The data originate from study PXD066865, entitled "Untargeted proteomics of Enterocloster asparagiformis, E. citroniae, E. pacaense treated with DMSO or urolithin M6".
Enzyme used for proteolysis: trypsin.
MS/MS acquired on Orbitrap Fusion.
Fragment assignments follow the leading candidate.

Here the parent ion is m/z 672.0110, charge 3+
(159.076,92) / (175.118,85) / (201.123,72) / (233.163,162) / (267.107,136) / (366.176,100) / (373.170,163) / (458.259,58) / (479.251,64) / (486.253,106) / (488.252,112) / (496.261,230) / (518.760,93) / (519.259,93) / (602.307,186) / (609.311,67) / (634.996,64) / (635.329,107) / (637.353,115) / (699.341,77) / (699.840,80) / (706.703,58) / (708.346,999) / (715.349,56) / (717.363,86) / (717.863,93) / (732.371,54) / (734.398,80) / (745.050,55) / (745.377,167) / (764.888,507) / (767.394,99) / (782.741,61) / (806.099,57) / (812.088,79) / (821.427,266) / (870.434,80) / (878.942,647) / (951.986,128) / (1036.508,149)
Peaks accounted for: 175.118 y1 | 732.371 y6 | 488.252 y8++ | 602.307 y10++ | 708.346 y12++ | 764.888 y13++ | 821.427 y14++ | 878.942 y15++ | 159.076 b2 | 373.170 b4 | 486.253 b5 | 715.349 y6-NH3 | 479.251 y8-H2O++ | 699.341 y12-H2O++ | 699.840 y12-NH3++ | 870.434 y15-NH3++ | 458.259 a5
Proposed peptide: TGVDILPDLDKDATDRNR
Estimated confidence: 0.99
Next best: none close
PTMs: none; Mass error: -0.8 ppm; Bonds covered: 9 of 17; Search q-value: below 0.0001; Measured neutral mass: 2013.011 Da; Residues whose order the peaks leave open: T1-G2, P7-D8, L9-D10, K11-D12, A13-N17